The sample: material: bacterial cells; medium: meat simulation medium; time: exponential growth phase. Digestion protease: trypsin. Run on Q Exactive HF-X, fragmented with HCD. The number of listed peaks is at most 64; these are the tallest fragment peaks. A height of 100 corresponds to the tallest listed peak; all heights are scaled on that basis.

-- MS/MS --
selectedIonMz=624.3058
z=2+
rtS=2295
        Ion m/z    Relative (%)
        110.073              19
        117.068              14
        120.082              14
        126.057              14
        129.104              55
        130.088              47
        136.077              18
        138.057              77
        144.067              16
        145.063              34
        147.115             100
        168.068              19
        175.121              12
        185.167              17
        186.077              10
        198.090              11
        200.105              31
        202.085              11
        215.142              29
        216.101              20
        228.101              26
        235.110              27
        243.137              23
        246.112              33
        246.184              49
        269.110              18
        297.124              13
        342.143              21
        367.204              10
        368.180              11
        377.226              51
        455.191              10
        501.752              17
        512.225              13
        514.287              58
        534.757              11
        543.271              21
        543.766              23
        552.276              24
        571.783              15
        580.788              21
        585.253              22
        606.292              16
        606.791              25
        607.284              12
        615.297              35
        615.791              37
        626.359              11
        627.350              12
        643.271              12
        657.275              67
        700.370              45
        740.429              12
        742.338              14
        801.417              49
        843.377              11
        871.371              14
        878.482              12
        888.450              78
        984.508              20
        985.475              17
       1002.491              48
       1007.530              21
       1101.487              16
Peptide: SGTNSTWHMVK
Probability correct: 0.99
Elemental formula: C53H82N16O17S
Calculated mass: 1246.5765 Da
Matched intensity: 62%
Bond coverage: 10 of 10
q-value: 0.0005
Cleavage: one end was not made by the enzyme
Order not fixed by the main ion series: none
Fragment ions: 147.12 (y1) | 246.18 (y2) | 377.23 (y3) | 514.29 (y4) | 700.37 (y5) | 801.42 (y6) | 888.45 (y7) | 1002.49 (y8) | 501.75 (y8^2+) | 552.28 (y9^2+) | 580.79 (y10^2+) | 145.06 (b2) | 246.11 (b3) | 1101.49 (b10) | 129.10 (y1-H2O) | 130.09 (y1-NH3) | 985.48 (y8-NH3) | 543.27 (y9-H2O^2+) | 543.77 (y9-NH3^2+) | 571.78 (y10-H2O^2+) | 228.10 (b3-H2O) | 342.14 (b4-H2O) | 117.07 (a2) | 615.30 (p-H2O^2+) | 615.79 (p-NH3^2+) | 198.09 (int(TN-H2O)) | 202.09 (int(NS)) | 216.10 (int(TN)) | 269.11 (int(HM)) | 368.18 (int(HMV)) | 455.19 (int(WHM)) | 110.07 (imm. H)